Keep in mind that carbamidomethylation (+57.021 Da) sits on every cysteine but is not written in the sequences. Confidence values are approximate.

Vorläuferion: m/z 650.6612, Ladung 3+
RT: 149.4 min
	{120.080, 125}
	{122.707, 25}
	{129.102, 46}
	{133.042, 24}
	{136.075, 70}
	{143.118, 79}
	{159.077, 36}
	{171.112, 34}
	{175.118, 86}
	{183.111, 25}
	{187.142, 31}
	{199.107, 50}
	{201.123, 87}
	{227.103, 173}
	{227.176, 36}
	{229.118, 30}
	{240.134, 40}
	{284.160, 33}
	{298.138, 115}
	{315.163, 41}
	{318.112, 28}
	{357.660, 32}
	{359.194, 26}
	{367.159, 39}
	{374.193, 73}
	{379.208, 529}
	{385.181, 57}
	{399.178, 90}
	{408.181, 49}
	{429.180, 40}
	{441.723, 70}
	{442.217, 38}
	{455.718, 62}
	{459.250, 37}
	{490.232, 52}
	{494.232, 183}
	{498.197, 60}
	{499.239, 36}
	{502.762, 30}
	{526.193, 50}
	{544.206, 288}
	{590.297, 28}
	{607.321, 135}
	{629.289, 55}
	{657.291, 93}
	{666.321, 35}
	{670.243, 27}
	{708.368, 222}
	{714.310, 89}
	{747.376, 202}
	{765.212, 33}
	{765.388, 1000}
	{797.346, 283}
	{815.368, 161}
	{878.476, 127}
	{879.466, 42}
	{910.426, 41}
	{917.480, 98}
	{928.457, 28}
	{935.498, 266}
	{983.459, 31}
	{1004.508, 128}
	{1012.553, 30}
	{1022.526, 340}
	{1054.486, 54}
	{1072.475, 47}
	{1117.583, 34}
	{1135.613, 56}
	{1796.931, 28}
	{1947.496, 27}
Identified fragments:
* 175.118 = y1 +R
* 379.208 = y3 +GF
* 494.232 = y4 +D
* 607.321 = y5 +L
* 708.368 = y6 +T
* 765.388 = y7 +G
* 878.476 = y8 +I
* 935.498 = y9 +G
* 1022.526 = y10 +S
* 1135.613 = y11 +L
* 227.103 = b2 +PE
* 298.138 = b3 +A
* 429.180 = b4 +M
* 544.206 = b5 +D
* 657.291 = b6 +L
* 714.310 = b7 +G
* 815.368 = b8 +T
* 928.457 = b9 +L
* 590.297 = y5-NH3
* 747.376 = y7-H2O
* 374.193 = y7-H2O^2
* 917.480 = y9-H2O
* 459.250 = y9-H2O^2
* 1004.508 = y10-H2O
* 502.762 = y10-H2O^2
* 1117.583 = y11-H2O
* 526.193 = b5-H2O
* 797.346 = b8-H2O
* 910.426 = b9-H2O
* 1054.486 = b11-H2O
* 199.107 = a2
* 143.118 = int(LG-CO)
* 159.077 = int(GT)
* 171.112 = int(LG)
* 183.111 = int(LS-H2O)
* 201.123 = int(LS)
* 229.118 = int(DL)
* 318.112 = int(AMD)
* 359.194 = int(GTLS)
* 120.080 = imm F
Proposed peptide: PEAMDLGTLSGIGTLDGFR (confidence 0.99)
Elemental formula: C84H136N22O29S
Precursor mass error: +2.7 ppm
Bonds covered: 16 of 18
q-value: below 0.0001
Organism: Homo sapiens
Measured neutral mass: 1948.962 Da
Termini: one end was not made by the enzyme
Order not shown by the fragments: P1-E2, G17-F18

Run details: Species sampled: Homo sapiens. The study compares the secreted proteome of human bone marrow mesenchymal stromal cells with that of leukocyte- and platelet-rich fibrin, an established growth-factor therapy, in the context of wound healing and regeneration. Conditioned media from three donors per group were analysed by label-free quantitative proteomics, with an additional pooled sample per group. Sample details: material: L-PRF conditioned medium; extract: conditioned medium, 3 kDa ultrafiltration. Enzymatic digestion was performed using trypsin. Precursors were fragmented using HCD; instrument: LTQ Orbitrap Elite.